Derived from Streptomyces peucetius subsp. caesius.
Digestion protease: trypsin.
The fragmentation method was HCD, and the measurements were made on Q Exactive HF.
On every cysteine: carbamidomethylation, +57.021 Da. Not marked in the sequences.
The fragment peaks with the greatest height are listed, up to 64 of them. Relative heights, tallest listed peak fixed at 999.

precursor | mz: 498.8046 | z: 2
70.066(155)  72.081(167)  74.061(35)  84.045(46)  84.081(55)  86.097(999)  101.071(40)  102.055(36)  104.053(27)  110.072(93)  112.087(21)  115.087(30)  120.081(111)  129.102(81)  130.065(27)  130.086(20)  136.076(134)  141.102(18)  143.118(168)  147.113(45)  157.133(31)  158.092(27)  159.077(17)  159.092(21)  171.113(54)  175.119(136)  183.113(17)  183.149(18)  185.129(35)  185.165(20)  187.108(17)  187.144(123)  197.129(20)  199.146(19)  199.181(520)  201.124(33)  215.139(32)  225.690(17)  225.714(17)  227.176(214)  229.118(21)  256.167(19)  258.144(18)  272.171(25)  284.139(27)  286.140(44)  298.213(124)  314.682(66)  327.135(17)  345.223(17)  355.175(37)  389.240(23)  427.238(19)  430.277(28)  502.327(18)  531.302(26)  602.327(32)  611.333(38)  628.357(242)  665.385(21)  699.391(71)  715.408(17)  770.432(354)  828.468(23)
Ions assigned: 175.119 [y1], 345.223 [y3], 531.302 [y4], 628.357 [y5], 314.682 [y5++], 699.391 [y6], 770.432 [y7], 227.176 [b2], 298.213 [b3], 158.092 [y1-NH3], 611.333 [y5-NH3], 199.181 [a2], 143.118 [AV-CO internal], 157.133 [IA-CO internal], 171.113 [AV internal], 185.129 [IA internal], 256.167 [IAA internal], 284.139 [PW internal], 355.175 [APW internal], 70.066 [imm(P)], 72.081 [imm(V)], 86.097 [imm(L/I)], 112.087 [imm(R-NH3)], 159.092 [imm(W)]
Leading candidate: LIAAPWAVR, 0.99
PTMs: none; Chemical formula: C48H77N13O10; Theoretical neutral mass: 995.5916 Da; Explained intensity: 71%; Cleavages seen: 6 of 8; Neutral mass: 995.595 Da